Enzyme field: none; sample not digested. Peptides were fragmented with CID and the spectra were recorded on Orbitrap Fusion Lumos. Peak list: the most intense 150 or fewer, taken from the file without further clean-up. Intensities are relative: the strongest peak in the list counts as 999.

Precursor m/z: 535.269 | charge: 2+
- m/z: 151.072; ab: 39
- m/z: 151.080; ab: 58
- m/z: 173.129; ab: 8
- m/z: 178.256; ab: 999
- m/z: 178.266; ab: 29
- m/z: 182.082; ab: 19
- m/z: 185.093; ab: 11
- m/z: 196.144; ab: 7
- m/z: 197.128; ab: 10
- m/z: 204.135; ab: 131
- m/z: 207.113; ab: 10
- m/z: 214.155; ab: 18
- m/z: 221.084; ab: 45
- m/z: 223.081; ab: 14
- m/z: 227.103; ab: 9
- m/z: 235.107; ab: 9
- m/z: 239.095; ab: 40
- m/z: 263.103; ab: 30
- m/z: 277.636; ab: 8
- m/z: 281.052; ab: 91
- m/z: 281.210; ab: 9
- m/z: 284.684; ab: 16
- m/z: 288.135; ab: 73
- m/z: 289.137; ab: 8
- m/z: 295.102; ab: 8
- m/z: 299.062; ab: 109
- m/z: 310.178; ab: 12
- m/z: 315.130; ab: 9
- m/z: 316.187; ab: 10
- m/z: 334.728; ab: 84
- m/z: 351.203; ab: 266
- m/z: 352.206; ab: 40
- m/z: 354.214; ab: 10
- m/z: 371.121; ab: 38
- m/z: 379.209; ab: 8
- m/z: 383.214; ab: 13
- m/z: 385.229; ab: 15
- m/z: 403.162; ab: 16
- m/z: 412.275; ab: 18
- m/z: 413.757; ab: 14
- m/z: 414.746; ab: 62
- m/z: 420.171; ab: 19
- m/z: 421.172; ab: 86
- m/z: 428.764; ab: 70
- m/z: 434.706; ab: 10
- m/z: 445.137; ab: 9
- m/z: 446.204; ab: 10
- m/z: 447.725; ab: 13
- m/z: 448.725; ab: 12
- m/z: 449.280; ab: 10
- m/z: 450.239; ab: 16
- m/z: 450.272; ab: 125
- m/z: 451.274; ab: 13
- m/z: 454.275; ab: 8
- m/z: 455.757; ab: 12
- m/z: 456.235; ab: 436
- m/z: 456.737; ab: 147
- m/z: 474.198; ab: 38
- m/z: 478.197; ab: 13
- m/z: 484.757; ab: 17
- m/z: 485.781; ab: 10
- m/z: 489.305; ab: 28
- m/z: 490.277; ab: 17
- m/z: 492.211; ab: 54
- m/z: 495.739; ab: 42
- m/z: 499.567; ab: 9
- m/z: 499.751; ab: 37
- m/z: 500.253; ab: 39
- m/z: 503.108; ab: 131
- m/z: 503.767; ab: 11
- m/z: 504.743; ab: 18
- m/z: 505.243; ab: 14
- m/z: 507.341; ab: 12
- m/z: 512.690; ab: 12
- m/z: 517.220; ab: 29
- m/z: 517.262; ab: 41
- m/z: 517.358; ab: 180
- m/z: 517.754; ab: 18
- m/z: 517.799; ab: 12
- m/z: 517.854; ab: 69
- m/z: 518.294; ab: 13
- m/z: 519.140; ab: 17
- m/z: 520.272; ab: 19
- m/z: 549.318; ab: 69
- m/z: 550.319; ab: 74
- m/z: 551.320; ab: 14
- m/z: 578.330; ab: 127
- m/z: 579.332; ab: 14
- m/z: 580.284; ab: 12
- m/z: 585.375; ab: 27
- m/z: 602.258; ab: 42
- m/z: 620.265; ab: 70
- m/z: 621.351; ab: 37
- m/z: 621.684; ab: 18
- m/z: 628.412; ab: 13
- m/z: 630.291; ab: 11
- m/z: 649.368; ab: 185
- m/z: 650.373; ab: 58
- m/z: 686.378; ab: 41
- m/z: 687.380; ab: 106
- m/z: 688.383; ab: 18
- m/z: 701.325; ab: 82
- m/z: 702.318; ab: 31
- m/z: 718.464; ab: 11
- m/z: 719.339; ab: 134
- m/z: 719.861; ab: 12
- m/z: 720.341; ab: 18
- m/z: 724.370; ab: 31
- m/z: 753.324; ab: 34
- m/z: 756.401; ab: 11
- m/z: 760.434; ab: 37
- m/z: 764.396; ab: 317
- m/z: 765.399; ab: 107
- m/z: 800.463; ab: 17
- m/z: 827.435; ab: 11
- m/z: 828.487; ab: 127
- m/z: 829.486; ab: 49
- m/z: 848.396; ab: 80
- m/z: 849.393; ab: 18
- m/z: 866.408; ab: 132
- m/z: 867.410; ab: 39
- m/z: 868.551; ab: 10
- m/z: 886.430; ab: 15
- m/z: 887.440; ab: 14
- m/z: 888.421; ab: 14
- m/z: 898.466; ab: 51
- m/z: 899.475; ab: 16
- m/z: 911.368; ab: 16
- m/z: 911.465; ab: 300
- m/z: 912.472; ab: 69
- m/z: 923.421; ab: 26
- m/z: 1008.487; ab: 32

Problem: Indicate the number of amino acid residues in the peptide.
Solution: Peptide length = 10 residues.

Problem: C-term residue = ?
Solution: K, lysine.

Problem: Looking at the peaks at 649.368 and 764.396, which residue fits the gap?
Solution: The residue matching the gap of 115.028 is aspartate (D), residue mass 115.027.

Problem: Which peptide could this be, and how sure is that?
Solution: ASFDAQVFGK (0.99)

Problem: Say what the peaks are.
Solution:
* 456.235 = y8++
* 764.396 = y7+
* 911.465 = y8+
* 351.203 = y3+
* 649.368 = y6+
* 456.737 = y8++ iso1
* 719.339 = b7+
* 866.408 = b8+
* 204.135 = y2+
* 578.330 = y5+
* 450.272 = y4+
* 765.399 = y7+ iso1
* 421.172 = b4+
* 701.325 = b7-H2O+
* 848.396 = b8-H2O+
* 288.135 = b3-H2O+
* 620.265 = b6+
* 912.472 = y8+ iso1
* 650.373 = y6+ iso1
* 492.211 = b5+
* 602.258 = b6-H2O+
* 352.206 = y3+ iso1
* 867.410 = b8+ iso1
* 500.253 = y9++ iso1
* 474.198 = b5-H2O+
* 499.751 = y9++
* 263.103 = internal-FD
* 923.421 = b9+
* 720.341 = b7+ iso1
* 849.393 = b8-H2O+ iso1
* 403.162 = b4-H2O+
* 579.332 = y5+ iso1
* 451.274 = y4+ iso1
* 447.725 = y8-NH3++
* 207.113 = internal-SF-CO
* 235.107 = internal-SF
* 315.130 = internal-DAQ
* 289.137 = b3-H2O+ iso1

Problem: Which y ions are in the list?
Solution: y2, y3, y4, y5, y6, y7, y8 and y9.

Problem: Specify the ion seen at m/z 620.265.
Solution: The ion observed at m/z 620.265 is b6+. It represents the first 6 residues (ASFDAQ), charge 1+.

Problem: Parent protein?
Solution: Suppression of tumorigenicity 18 protein (ST18, O60284), residues 505 to 514; number of other genes with the same peptide: 1.